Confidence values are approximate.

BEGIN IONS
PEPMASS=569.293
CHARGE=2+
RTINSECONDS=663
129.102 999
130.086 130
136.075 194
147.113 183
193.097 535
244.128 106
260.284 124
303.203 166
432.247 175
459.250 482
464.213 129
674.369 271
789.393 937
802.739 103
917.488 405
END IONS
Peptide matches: {"GYKDLEEGVK": "very high, 99%"}
Modified residues: none | Intensity explained: 95% | Species: Eubacterium maltosivorans | Residues whose order the peaks leave open: G1-Y2, L5-E6, G8-V9
Interpreted peaks:
* 129.102 = y1-H2O
* 789.393 = y7
* 193.097 = a2
* 459.250 = y8++
* 917.488 = y8
* 674.369 = y6
* 136.075 = immonium Y
* 147.113 = y1
* 432.247 = y4
* 303.203 = y3
* 130.086 = y1-NH3
* 464.213 = b4
* 244.128 = internal KD

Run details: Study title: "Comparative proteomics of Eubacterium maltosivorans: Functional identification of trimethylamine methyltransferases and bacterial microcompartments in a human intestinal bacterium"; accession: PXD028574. The sample was prepared from Eubacterium maltosivorans. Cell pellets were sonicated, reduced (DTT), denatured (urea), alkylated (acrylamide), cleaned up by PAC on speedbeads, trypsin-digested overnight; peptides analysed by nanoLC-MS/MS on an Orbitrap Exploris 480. Recorded for this sample: material: cells; medium: basal medium with 2.5 g/L peptone and 2.5 g/L yeast extract; time: late exponential phase. Cleavage enzyme: trypsin. Data were collected with HCD fragmentation on Orbitrap Exploris 480.